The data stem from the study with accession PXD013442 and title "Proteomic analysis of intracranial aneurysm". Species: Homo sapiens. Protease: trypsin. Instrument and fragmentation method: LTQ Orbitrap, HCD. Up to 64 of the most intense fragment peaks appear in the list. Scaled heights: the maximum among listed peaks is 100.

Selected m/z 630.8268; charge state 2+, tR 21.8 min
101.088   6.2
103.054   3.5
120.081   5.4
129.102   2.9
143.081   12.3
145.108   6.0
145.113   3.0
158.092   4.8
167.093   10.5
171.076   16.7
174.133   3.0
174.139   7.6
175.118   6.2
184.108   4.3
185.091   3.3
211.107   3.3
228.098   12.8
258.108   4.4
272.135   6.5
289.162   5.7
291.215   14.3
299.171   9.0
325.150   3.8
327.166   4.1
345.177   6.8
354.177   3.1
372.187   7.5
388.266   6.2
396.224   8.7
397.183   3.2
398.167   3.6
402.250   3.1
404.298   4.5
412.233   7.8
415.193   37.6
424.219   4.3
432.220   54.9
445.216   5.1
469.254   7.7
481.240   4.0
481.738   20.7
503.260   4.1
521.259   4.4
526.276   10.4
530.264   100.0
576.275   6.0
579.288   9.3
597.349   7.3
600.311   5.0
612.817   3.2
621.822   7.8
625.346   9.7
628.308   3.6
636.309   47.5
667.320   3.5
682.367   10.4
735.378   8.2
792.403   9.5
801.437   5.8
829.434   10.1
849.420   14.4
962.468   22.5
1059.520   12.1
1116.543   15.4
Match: [+144.1021]-GPP[+15.9949]GGVGFP[+15.9949]GSR (likely, 75%)
Explained peaks: 120.081 = immonium F, 143.081 = int(P[+15.9949]G-CO), 145.108 = whole tag, 158.092 = y1-NH3, 171.076 = int(P[+15.9949]G), 175.118 = y1, 211.107 = int(PP[+15.9949]), 228.098 = int(P[+15.9949]GG), 258.108 = int(P[+15.9949]GS), 325.150 = int(PP[+15.9949]GG), 327.166 = int(P[+15.9949]GGV), 412.233 = b3, 415.193 = y4-NH3, 424.219 = int(PP[+15.9949]GGV), 432.220 = y4, 469.254 = b4, 481.240 = int(PP[+15.9949]GGVG), 481.738 = y10²⁺, 521.259 = y11-H2O²⁺, 526.276 = b5, 530.264 = y11²⁺, 579.288 = y5, 597.349 = a6, 621.822 = precursor-H2O²⁺, 625.346 = b6, 636.309 = y6, 682.367 = b7, 735.378 = y7, 792.403 = y8, 801.437 = a8, 829.434 = b8, 849.420 = y9, 962.468 = y10, 1059.520 = y11